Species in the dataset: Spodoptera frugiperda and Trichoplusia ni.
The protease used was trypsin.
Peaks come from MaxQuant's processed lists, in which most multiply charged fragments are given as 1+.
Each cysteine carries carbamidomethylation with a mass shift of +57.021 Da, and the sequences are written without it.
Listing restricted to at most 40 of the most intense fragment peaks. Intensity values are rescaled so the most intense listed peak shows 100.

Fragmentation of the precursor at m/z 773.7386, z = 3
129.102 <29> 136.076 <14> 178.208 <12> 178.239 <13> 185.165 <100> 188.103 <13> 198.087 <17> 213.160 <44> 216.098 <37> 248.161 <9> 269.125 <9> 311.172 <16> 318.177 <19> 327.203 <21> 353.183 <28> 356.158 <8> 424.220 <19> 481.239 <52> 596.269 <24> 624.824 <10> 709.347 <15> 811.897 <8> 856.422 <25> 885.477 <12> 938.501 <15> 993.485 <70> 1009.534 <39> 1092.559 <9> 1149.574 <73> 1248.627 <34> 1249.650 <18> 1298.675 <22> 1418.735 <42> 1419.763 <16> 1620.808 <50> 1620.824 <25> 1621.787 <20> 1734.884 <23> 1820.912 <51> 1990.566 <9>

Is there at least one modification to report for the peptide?
Yes, it bears deamidation on N9.

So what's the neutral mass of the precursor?
It is 2318.194 Da, since (m/z − 1.00728) × 3 gives that value.

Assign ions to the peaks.
318.177 [y3 +GNK], 481.239 [y4 +Y], 596.269 [y5 +D], 709.347 [y6 +I], 856.422 [y7 +F], 993.485 [y8 +H], 1092.559 [y9 +V], 1149.574 [y10 +G], 1248.627 [y11 +V], 624.824 [y11^2+], 1418.735 [y13 +GL], 1620.808 [y15 +SN(+0.98)], 1820.912 [y17 +SL], 213.160 [b2 +VI], 327.203 [b3 +N], 129.102 [y1-18], 185.165 [a2], 188.103 [internal NT-28], 198.087 [internal NT-18], 216.098 [internal NT], 136.076 [Imm-Y]

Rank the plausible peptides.
VINTASLSN(+0.98)GLVGVHFIDYGNK
Confidence in the match: 0.95

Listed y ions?
y3, y4, y5, y6, y7, y8, y9, y10, y11, y13, y15 and y17.